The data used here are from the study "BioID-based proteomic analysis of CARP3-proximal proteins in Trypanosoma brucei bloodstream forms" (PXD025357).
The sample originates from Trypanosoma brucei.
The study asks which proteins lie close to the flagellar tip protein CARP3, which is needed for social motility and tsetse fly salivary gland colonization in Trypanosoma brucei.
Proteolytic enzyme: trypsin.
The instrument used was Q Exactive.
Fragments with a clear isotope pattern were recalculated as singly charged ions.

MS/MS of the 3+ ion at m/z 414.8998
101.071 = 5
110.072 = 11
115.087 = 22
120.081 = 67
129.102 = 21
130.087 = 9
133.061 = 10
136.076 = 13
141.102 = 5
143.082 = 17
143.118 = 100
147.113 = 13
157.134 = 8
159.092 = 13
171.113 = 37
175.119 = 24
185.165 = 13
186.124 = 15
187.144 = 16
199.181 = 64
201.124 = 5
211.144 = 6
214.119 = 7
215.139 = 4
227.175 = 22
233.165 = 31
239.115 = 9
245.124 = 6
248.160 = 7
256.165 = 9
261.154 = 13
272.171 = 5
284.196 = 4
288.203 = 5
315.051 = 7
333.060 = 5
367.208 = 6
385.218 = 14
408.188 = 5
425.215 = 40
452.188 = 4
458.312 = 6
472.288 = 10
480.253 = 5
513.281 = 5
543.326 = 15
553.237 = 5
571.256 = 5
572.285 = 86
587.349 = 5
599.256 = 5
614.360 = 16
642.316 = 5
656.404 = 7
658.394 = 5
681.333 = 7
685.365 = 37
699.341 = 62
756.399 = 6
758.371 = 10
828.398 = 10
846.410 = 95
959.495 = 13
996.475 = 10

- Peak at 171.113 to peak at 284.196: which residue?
  The gap comes to 113.083. The residue that fits is leucine or isoleucine (L/I), residue mass 113.084.

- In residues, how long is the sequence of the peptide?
  It contains 11 residues.

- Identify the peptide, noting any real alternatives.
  {"AVILFGEQHTK": 0.99}

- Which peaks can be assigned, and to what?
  {"y1": 147.113, "y2": 248.160, "y3": 385.218, "y4": 513.281, "y5": 642.316, "y6": 699.341, "y7": 846.410, "y8": 959.495, "y8²⁺": 480.253, "b2": 171.113, "b3": 284.196, "y1-H2O": 129.102, "y1-NH3": 130.087, "y3-H2O": 367.208, "y6-H2O": 681.333, "y7-H2O": 828.398, "a2": 143.118, "int. IL-CO": 199.181, "int. IL": 227.175, "int. HT": 239.115, "int. GEQH": 452.188, "Imm-Q": 101.071, "Imm-H": 110.072, "Imm-F": 120.081}

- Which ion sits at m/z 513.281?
  Peak at m/z 513.281, assigned y4: the last 4 residues (QHTK), charge 1+.